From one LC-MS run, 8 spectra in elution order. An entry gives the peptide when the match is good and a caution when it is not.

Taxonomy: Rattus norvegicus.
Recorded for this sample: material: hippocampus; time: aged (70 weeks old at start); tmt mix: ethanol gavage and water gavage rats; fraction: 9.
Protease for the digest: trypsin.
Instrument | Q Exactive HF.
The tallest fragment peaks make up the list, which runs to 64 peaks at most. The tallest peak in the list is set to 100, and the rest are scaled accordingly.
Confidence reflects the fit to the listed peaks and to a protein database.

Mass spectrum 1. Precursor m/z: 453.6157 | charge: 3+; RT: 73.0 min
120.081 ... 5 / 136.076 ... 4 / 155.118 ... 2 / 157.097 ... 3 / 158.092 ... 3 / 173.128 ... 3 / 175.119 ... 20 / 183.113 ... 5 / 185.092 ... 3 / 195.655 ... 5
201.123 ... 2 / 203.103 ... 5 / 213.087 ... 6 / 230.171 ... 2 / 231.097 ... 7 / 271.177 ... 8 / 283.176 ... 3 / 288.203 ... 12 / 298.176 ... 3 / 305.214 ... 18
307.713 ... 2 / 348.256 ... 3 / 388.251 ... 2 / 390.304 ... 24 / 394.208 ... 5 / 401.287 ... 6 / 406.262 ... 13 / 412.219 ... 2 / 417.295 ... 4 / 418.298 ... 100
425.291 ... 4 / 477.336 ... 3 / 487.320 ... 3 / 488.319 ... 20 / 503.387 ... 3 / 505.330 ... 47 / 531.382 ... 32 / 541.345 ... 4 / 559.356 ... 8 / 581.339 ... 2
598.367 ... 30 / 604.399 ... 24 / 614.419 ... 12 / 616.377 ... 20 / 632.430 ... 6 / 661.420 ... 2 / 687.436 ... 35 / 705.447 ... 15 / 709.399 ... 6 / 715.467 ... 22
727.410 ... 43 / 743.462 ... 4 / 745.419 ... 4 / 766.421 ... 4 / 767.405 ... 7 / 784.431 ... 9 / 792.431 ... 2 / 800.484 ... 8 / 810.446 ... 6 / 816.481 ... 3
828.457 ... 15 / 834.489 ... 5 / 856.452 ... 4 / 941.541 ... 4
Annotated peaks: 175.119 -> y1 +R | 288.203 -> y2 +L | 401.287 -> y3 +I | 488.319 -> y4 +S | 559.356 -> y5 +A | 616.377 -> y6 +G | 727.410 -> y7 +E[-18.0106] | 828.457 -> y8 +T | 941.541 -> y9 +I | 418.298 -> b1 +[+304.2071]-I | 531.382 -> b2 +I | 632.430 -> b3 +T | 743.462 -> b4 +E[-18.0106] | 800.484 -> b5 +G | 158.092 -> y1-NH3 | 271.177 -> y2-NH3 | 541.345 -> y5-H2O | 598.367 -> y6-H2O | 709.399 -> y7-H2O | 810.446 -> y8-H2O | 614.419 -> b3-H2O | 390.304 -> a1 | 503.387 -> a2 | 715.467 -> a4 | 173.128 -> internal SI-CO | 183.113 -> internal SI-H2O | 185.092 -> internal TE[-18.0106]-CO | 201.123 -> internal SI | 213.087 -> internal TE[-18.0106] | 305.214 -> tag ion
Peptide: [+304.2071]-IITE[-18.0106]GASILR
Reliability: 65%
Alternative assignments: [+304.2071]-IIT[-18.0106]EGASILR, probability 15%
Measured neutral mass: 1357.825 Da

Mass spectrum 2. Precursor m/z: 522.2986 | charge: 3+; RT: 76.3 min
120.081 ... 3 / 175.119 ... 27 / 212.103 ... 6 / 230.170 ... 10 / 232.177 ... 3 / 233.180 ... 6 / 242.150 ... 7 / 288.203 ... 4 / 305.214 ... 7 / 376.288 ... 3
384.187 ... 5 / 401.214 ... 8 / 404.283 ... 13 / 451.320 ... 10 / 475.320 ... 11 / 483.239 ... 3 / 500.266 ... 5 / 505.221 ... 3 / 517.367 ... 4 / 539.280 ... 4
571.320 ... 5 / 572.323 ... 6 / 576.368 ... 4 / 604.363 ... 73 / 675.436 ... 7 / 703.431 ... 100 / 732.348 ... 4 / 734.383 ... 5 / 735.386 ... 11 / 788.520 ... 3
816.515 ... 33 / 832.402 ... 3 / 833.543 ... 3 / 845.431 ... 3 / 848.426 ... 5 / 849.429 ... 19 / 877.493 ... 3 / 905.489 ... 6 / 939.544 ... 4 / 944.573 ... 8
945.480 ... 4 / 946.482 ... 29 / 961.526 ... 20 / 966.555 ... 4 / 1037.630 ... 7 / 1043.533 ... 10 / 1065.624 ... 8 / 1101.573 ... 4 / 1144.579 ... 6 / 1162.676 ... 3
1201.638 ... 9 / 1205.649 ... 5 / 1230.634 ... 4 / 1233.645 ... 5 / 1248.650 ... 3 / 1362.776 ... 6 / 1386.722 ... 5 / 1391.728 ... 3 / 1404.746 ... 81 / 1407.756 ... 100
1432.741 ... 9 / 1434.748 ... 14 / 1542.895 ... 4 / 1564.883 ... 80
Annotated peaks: -
Peptide: unidentified
Measured neutral mass: 1563.874 Da

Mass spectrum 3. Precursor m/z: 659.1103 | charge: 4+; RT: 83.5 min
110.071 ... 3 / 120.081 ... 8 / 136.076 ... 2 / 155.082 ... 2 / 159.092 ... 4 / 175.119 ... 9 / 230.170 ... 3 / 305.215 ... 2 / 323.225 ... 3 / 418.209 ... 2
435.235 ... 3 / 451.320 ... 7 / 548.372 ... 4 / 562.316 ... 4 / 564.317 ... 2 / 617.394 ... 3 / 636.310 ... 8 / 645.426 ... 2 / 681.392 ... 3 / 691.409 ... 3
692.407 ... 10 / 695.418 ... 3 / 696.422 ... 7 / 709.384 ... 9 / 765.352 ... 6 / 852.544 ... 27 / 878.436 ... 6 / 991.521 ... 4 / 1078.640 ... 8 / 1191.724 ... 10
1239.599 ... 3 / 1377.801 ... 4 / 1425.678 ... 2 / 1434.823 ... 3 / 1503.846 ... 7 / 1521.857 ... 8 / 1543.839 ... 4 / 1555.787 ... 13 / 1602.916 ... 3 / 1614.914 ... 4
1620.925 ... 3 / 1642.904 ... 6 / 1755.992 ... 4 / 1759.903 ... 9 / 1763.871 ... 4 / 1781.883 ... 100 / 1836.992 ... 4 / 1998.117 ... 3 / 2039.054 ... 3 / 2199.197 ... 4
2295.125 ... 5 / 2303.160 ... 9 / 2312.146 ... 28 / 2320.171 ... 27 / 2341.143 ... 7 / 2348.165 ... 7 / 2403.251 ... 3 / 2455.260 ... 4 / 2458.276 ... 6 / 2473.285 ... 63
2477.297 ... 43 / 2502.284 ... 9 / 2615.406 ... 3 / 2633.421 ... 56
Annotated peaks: -
Peptide: unidentified
Measured neutral mass: 2632.412 Da

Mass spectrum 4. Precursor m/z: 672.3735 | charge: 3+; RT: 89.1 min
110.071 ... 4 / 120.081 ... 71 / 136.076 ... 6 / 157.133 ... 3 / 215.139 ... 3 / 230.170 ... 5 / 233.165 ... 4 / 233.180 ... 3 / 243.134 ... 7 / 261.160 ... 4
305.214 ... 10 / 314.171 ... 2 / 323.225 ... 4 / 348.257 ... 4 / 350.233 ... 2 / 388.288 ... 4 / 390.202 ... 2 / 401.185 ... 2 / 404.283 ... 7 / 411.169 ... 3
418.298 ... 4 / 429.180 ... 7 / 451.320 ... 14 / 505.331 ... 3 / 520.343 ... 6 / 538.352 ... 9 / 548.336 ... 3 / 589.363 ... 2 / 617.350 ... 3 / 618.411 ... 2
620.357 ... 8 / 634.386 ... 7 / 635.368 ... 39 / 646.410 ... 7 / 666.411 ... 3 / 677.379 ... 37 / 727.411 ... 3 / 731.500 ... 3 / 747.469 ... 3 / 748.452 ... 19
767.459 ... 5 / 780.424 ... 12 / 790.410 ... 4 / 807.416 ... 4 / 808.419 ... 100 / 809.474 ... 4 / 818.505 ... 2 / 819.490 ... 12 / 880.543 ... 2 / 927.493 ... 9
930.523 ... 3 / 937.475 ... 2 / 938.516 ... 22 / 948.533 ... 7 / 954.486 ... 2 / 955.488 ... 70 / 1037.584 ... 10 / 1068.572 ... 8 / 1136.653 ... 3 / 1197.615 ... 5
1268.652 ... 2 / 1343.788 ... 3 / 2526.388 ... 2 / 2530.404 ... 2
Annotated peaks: 451.320 -> y1 +K[+304.2071] | 520.343 -> y2 +S[-18.0106] | 634.386 -> y3 +N | 747.469 -> y4 +L | 818.505 -> y5 +A | 404.283 -> b1 +[+304.2071]-V | 505.331 -> b2 +T | 620.357 -> b3 +D | 677.379 -> b4 +G | 808.419 -> b5 +M | 955.488 -> b6 +F | 1068.572 -> b7 +L | 1197.615 -> b8 +E | 1268.652 -> b9 +A | 930.523 -> y6-NH3 | 790.410 -> b5-H2O | 937.475 -> b6-H2O | 780.424 -> a5 | 927.493 -> a6 | 215.139 -> internal LE-CO | 233.165 -> internal FL-CO | 243.134 -> internal LE | 261.160 -> internal FL | 314.171 -> internal LEA | 390.202 -> internal FLE | 120.081 -> Imm-F | 305.214 -> tag ion
Peptide: [+304.2071]-VTDGMFLEALNS[-18.0106]K[+304.2071]
Reliability: 75%
Measured neutral mass: 2014.099 Da

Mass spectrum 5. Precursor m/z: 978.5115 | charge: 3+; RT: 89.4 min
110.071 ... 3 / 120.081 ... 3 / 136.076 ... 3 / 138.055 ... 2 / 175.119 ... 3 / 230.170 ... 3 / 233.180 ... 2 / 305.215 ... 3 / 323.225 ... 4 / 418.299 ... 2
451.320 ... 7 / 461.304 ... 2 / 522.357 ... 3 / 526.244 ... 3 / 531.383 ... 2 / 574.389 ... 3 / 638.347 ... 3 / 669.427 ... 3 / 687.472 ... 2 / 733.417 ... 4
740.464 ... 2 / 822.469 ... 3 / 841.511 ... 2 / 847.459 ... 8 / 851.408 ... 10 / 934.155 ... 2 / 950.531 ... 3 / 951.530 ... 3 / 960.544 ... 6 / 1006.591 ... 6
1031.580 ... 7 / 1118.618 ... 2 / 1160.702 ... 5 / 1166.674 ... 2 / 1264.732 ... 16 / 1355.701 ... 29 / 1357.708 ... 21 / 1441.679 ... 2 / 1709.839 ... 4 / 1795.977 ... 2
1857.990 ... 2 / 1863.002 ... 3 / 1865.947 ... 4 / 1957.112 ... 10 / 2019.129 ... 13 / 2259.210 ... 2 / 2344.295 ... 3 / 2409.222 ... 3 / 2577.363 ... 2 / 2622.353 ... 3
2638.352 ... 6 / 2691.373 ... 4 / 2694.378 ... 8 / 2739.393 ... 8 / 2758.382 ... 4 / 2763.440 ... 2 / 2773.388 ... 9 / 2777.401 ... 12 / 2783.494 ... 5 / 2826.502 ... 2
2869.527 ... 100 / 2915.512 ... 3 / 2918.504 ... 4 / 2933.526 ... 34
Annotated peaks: 175.119 -> y1 +R | 526.244 -> y4 +MYG | 461.304 -> b2 +[+304.2071]-GV | 574.389 -> b3 +I | 687.472 -> b4 +L | 1160.702 -> b8 | 951.530 -> b16-NH3^2 | 120.081 -> Imm-F | 136.076 -> Imm-Y | 305.215 -> tag ion
Peptide: [+304.2071]-GVILTSERP[+15.9949]GIFSAGLDLMEMYGR picked at isotope +1
Reliability: 35%
Alternative assignments: [+304.2071]-GVILTSERPGIFSAGLDLM[+15.9949]EMYGR picked at isotope +1, probability 30%
Measured neutral mass: 2932.513 Da (M+1 peak)

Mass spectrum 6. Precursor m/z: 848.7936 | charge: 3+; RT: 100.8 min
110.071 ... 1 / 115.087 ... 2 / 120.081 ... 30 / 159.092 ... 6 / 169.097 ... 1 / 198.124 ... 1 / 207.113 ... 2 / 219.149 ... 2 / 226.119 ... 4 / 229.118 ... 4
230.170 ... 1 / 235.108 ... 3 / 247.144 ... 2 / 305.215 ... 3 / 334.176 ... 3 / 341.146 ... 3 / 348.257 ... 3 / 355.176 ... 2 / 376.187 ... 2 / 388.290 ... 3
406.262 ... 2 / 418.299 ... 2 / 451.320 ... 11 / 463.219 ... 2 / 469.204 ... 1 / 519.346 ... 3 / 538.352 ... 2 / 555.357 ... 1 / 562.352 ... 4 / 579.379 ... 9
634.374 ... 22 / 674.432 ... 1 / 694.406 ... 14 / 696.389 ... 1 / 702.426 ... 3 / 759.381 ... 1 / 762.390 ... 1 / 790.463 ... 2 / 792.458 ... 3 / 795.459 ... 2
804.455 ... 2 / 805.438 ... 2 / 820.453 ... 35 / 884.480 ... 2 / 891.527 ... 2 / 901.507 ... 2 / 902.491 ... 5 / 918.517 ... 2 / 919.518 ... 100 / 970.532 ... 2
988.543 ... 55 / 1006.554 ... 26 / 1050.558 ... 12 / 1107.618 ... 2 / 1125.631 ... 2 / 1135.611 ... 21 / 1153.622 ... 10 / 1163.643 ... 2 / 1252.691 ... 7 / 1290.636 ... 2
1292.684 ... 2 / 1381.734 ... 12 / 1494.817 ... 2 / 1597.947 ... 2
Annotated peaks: 451.320 -> y1 +K[+304.2071] | 579.379 -> y2 +Q | 694.406 -> y3 +N[+0.9840] | 1050.558 -> y6 +MPQ | 1163.643 -> y7 +I | 1292.684 -> y8 +E | 406.262 -> b1 +[+304.2071]-T | 519.346 -> b2 +I | 634.374 -> b3 +D | 820.453 -> b4 +W | 919.518 -> b5 +V | 1006.554 -> b6 +S | 1153.622 -> b7 +F | 1252.691 -> b8 +V | 1381.734 -> b9 +E | 1494.817 -> b10 +I | 562.352 -> y2-NH3 | 804.455 -> y4-H2O | 805.438 -> y4-NH3 | 902.491 -> y5-NH3 | 901.507 -> b5-H2O | 988.543 -> b6-H2O | 1135.611 -> b7-H2O | 792.458 -> a4 | 891.527 -> a5 | 1125.631 -> a7 | 198.124 -> internal PQ-CO | 207.113 -> internal SF-CO | 219.149 -> internal FV-CO | 226.119 -> internal PQ | 229.118 -> internal ID | 235.108 -> internal SF | 247.144 -> internal FV | 334.176 -> internal VSF | 341.146 -> internal PQN[+0.9840] | 376.187 -> internal FVE | 463.219 -> internal SFVE | 469.204 -> internal PQN[+0.9840]Q | 120.081 -> Imm-F | 159.092 -> Imm-W | 305.215 -> tag ion
Peptide: [+304.2071]-TIDWVSFVEIMPQN[+0.9840]QK[+304.2071]
Reliability: 99%
Molecular formula: C104[13C]14H184N22[15N]4O33S; Measured neutral mass: 2543.359 Da

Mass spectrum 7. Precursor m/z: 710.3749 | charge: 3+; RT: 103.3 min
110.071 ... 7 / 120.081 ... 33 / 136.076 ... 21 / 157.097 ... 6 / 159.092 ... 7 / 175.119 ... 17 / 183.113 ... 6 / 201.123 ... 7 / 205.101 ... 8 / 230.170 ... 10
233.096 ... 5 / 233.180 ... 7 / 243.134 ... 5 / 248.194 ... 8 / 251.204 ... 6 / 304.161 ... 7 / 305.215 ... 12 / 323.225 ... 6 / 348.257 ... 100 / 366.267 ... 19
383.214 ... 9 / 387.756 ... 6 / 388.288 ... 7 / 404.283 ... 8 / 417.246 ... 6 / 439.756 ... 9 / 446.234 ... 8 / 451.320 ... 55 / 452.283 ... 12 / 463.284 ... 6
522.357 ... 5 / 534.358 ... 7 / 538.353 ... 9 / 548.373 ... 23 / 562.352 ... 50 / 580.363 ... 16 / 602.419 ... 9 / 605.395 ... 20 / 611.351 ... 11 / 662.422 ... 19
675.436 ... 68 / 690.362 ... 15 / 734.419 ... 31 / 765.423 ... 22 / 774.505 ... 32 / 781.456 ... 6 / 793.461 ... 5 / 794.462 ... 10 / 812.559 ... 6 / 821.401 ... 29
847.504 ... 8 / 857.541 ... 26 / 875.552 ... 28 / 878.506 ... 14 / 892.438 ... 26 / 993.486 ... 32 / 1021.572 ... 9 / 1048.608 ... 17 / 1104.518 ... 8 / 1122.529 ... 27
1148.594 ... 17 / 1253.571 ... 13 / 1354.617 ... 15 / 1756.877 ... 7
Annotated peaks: 175.119 -> y1 +R | 304.161 -> y2 +E | 417.246 -> y3 +I | 690.362 -> y5 +C[+57.0215]L | 821.401 -> y6 +M | 892.438 -> y7 +A | 993.486 -> y8 +T | 1122.529 -> y9 +E | 1253.571 -> y10 +M | 1354.617 -> y11 +T | 463.284 -> b2 +[+304.2071]-TG | 562.352 -> b3 +V | 675.436 -> b4 +L | 774.505 -> b5 +V | 875.552 -> b6 +T | 1104.518 -> y9-H2O | 857.541 -> b6-H2O | 534.358 -> a3 | 305.215 -> tag ion
Peptide: [+304.2071]-TGVLVTMETAMC[+57.0215]LIER picked at isotope +1
Reliability: 99%
Molecular formula: C84[13C]7H159N21[15N]2O28S3; Measured neutral mass: 2128.103 Da (M+1 peak)

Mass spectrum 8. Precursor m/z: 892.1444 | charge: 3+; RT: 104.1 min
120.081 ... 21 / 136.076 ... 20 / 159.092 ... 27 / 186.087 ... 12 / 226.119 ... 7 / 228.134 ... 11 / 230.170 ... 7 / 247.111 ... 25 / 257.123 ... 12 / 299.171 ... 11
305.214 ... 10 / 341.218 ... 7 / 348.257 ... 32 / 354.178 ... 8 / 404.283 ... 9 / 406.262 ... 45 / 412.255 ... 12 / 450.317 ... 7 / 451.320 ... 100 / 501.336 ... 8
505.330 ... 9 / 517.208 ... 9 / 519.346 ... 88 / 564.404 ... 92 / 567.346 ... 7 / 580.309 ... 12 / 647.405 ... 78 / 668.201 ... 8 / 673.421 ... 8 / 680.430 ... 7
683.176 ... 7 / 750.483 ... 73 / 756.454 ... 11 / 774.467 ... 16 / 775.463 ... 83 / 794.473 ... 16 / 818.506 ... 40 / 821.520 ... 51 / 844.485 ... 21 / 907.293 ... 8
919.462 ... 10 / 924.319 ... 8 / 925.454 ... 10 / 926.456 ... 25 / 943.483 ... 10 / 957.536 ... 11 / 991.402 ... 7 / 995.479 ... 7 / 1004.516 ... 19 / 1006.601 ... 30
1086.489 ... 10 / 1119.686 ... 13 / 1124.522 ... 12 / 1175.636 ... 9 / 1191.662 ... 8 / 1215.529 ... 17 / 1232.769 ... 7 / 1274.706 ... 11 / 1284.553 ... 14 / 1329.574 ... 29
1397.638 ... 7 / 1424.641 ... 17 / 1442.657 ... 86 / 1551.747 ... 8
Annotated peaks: 451.320 -> y1 +K[+304.2071] | 564.404 -> y2 +L | 750.483 -> y3 +W | 821.520 -> y4 +A | 1006.601 -> y6 +NA | 1119.686 -> y7 +L | 1232.769 -> y8 +L | 406.262 -> b1 +[+304.2071]-T | 519.346 -> b2 +I | 647.405 -> b3 +Q | 775.463 -> b4 +Q | 926.456 -> b5 +C[+47.9847] | 1086.489 -> b6 +C[+57.0215] | 1215.529 -> b7 +E | 1329.574 -> b8 +N | 1442.657 -> b9 +I | 501.336 -> b2-H2O | 1424.641 -> b9-H2O | 186.087 -> internal NA | 228.134 -> internal NI | 257.123 -> internal QQ | 299.171 -> internal LNA | 341.218 -> internal NIL | 412.255 -> internal LLNA | 517.208 -> internal C[+57.0215]ENI | 159.092 -> Imm-W | 305.214 -> tag ion
Peptide: [+304.2071]-TIQQC[+47.9847]C[+57.0215]ENILLNAAWLK[+304.2071]
Reliability: 90%
Molecular formula: C104[13C]14H194N26[15N]4O35S2; Measured neutral mass: 2673.411 Da